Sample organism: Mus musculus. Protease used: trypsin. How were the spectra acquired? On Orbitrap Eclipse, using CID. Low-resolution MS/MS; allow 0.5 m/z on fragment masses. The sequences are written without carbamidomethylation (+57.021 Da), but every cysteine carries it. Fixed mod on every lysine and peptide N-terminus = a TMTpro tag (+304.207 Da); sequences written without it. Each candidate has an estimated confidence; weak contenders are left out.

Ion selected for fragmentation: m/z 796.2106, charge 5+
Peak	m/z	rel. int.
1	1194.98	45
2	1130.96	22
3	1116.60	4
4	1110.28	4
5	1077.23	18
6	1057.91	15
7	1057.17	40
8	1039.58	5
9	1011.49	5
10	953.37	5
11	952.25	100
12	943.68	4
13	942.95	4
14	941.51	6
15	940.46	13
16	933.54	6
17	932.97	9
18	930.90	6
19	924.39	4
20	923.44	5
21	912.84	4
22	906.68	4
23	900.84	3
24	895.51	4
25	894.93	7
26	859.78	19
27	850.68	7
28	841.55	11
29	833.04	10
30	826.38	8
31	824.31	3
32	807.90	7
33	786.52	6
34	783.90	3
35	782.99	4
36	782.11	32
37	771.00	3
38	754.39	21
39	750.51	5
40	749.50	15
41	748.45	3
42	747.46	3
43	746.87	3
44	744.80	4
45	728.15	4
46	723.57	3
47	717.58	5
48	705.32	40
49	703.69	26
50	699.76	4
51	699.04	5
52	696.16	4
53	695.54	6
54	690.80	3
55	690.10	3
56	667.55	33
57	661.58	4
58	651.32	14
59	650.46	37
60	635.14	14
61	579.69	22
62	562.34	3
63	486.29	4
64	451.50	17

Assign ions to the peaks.
y1 +K at 451.50 | y2 +Q at 579.69 | y3 +A at 650.46 | y4 +V at 749.50 | y10^2+ at 703.69 | y13^2+ +QPS at 859.78 | y14^2+ +F at 932.97 | b5 at 850.68 | b10^2+ at 782.11 | b13^2+ +PEN at 952.25 | b15^2+ +PL at 1057.17 | b16^2+ +F at 1130.96 | b17^2+ +Q at 1194.98 | y3 isotope at 651.32 | y4 isotope at 750.51

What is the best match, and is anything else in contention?
FILDGWHEMEPENPLFQPSPSMNNLVAQK - 0.99

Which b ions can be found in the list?
b5, b10, b13, b15, b16 and b17.

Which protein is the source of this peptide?
Hydroxyacyl-coenzyme A dehydrogenase, mitochondrial (Hadh, Q61425), residues 272 to 300.

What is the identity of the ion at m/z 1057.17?
The annotation at m/z 1057.17 is b15^2+, which stands for the first 15 residues (FILDGWHEMEPENPL), charge 2+.

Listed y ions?
y1, y2, y3, y4, y10, y13 and y14.